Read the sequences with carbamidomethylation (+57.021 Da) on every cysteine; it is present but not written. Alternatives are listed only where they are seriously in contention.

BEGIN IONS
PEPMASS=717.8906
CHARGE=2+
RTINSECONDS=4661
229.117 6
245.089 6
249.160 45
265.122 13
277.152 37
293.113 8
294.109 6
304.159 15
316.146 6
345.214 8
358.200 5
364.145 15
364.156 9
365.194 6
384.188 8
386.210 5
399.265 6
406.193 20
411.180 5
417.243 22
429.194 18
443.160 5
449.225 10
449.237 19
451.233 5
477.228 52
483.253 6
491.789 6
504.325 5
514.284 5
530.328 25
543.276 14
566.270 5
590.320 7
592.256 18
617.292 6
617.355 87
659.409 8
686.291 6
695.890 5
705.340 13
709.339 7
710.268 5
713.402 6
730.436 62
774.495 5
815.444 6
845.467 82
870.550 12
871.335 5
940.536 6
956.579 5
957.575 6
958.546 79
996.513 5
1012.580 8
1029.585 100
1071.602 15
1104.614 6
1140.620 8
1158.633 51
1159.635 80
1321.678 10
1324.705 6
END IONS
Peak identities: {"y(2)": 304.159, "y(3)": 417.243, "y(4)": 530.328, "y(5)": 617.355, "y(6)": 730.436, "y(7)": 845.467, "y(8)": 958.546, "y(9)": 1029.585, "y(10)": 1158.633, "y(11)": 1321.678, "b(2)": 277.152, "b(3)": 406.193, "b(4)": 477.228, "b(5)": 590.320, "b(6)": 705.340, "y(6)-NH3": 713.402, "y(8)-H2O": 940.536, "y(10)-H2O": 1140.620, "a(2)": 249.160, "a(4)": 449.237, "int. LD": 229.117, "int. YE": 293.113, "int. DIS": 316.146, "int. YEA": 364.145, "int. EALD": 429.194}
Leading candidate: IYEALDISLIER
Est. probability: 0.99
Chemical formula: C65H107N15O21
Explained intensity: 69%
Bond coverage: 10 of 11
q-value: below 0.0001
Organism: Bos taurus
Measured neutral mass: 1433.767 Da

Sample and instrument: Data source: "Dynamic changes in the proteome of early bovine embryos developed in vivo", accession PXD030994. Derived from Bos taurus. For digestion, trypsin was used. Instrument of acquisition: timsTOF Pro.